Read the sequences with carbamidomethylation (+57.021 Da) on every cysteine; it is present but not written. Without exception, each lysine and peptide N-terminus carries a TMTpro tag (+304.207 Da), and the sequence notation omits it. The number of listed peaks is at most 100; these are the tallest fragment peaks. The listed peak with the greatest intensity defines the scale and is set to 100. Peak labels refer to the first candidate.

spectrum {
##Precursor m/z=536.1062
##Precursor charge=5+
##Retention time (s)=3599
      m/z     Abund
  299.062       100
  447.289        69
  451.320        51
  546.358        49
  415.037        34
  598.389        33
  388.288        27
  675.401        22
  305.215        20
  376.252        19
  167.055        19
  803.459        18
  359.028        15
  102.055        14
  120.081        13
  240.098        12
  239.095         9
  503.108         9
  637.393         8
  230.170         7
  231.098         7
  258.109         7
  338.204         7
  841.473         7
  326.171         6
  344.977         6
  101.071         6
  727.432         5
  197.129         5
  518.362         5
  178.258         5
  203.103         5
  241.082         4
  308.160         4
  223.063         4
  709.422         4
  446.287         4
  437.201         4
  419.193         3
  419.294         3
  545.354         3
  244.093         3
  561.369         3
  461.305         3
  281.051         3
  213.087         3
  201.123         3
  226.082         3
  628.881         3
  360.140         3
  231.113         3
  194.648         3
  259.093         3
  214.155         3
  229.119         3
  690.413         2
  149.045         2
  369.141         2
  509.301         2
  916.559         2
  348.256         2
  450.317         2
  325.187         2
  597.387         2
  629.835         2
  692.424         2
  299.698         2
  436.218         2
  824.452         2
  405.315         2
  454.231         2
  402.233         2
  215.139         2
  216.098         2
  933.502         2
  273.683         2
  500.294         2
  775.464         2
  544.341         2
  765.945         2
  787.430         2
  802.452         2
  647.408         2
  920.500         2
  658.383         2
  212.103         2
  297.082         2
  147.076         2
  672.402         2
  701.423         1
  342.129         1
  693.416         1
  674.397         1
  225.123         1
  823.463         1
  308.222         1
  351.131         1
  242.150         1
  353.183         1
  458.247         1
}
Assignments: 451.320 = y1 +K, 598.389 = y2 +F, 299.698 = y2++, 727.432 = y3 +E, 841.473 = y4 +N, 637.393 = y5++ +K, 701.423 = y6++ +Q, 765.945 = y7++ +E, 376.252 = b1 +A, 447.289 = b2 +A, 546.358 = b3 +V, 675.401 = b4 +E, 803.459 = b5 +Q, 709.422 = y3-H2O, 823.463 = y4-H2O, 824.452 = y4-NH3, 628.881 = y5-NH3++, 348.256 = a1, 419.294 = a2, 518.362 = a3, 647.408 = a4, 775.464 = a5, 197.129 = internal-LT-H2O, 201.123 = internal-VE-CO, 203.103 = internal-TE-CO, 213.087 = internal-TE-H2O, 214.155 = internal-QL-CO, 215.139 = internal-LT, 216.098 = internal-NE-CO, 226.082 = internal-NE-H2O, 229.119 = internal-VE, 231.098 = internal-TE, 240.098 = internal-EQ-H2O, 241.082 = internal-EE-H2O, 242.150 = internal-QL, 244.093 = internal-NE, 258.109 = internal-EQ, 259.093 = internal-EE, 342.129 = internal-TEE-H2O, 360.140 = internal-TEE, 561.369 = internal-QK, 672.402 = internal-EQK-H2O, 690.413 = internal-EQK, 101.071 = Q immonium, 102.055 = E immonium, 120.081 = F immonium, 305.215 = whole tag
Suggested sequence: AAVEQLTEEQKNEFK
Confidence in the match: high, 99%
Close rivals: none close
Mass error: -0.2 ppm | Backbone bonds with an ion: 12 of 14 | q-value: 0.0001 | Taxon: Mus musculus | Neutral mass: 2675.495 Da | Stretches of unproven order: L6-E8

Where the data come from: The sample is from Mus musculus. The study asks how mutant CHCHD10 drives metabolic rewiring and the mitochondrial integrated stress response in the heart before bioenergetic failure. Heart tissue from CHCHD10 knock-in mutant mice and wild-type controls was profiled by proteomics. Recorded for this sample: material: heart. Enzyme used for proteolysis: trypsin. Setup: Orbitrap Fusion Lumos, HCD.